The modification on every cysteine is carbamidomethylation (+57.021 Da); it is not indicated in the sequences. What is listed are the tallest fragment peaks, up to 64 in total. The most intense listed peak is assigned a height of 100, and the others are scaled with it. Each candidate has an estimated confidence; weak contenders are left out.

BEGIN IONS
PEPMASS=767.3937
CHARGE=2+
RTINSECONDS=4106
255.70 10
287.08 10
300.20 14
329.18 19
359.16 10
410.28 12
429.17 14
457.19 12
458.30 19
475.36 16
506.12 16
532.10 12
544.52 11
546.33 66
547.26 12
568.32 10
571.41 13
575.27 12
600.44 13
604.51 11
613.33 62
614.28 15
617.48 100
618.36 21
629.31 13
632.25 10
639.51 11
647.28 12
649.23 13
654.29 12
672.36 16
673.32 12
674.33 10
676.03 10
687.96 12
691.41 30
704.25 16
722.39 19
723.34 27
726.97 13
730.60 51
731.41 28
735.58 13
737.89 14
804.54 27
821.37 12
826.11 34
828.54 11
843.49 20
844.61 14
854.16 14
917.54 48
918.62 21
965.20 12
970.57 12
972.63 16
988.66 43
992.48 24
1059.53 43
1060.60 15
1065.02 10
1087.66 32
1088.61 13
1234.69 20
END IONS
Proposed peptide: DALFDELLAAQEAK (prob. 0.99)
Modifications: none; Elemental formula: C68H108N16O24; Share of listed intensity explained: 56%; Bond coverage: 8 of 13; Precursor neutral mass: 1532.773 Da; Residues whose order the peaks leave open: D1-L3, Q11-K14
Assignments: b3 (300.20), y3-18 (329.18), b4-18 (429.17), y4-17 (458.30), y4 (475.36), y10^2+ or b5-18 (544.52), y5 (546.33), y5 M+1 (547.26), y6-17 (600.44), y6 (617.48), y6 M+1 (618.36), b6 (691.41), y7 (730.60), y7 M+1 (731.41), b7 (804.54), y8 (843.49), b8 (917.54), b8 M+1 (918.62), b9-18 (970.57), y9 (972.63), b9 (988.66), b10 (1059.53), b10 M+1 (1060.60), y10 (1087.66), y10 M+1 (1088.61), y11 (1234.69)

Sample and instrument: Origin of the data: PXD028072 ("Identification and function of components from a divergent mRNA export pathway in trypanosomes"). Material from Trypanosoma cruzi Dm28c was analysed. Sample details: strain: Dm28c; genotype: wild type. The protease used was trypsin. Instrument = LTQ Orbitrap XL ETD. MS2 resolution: low (0.5 m/z tolerance).